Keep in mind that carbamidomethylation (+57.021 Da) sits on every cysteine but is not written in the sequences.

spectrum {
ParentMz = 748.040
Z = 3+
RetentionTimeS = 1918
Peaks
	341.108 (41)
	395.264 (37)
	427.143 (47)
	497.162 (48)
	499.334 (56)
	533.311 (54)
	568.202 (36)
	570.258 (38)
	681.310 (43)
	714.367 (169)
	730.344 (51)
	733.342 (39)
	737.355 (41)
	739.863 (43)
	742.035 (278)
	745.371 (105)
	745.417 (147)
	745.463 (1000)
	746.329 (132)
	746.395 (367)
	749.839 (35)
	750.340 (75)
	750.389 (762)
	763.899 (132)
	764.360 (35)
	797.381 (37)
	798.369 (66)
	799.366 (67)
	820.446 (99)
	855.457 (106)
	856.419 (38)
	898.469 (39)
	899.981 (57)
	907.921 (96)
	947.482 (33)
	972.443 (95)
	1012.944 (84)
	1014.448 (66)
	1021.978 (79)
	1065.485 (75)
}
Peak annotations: 341.11 (b3-NH3), 499.33 (y4), 714.37 (y13^2), 742.04 (parent-H2O^3), 763.90 (y14^2), 797.38 (b8-H2O), 798.37 (b8-NH3), 799.37 (b8-NH3 iso1), 820.45 (y15^2)
Likeliest peptide: QDNSSALVLNDANNESAPVKR (prob. 60%) / something else (prob. 40%)

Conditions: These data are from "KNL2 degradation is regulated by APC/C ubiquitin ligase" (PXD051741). Biological source: Arabidopsis thaliana. Experimental condition: extract: IgG bead affinity purification, in-gel tryptic digest. Proteins were cut into peptides with trypsin. Measurements were performed with maXis as the instrument.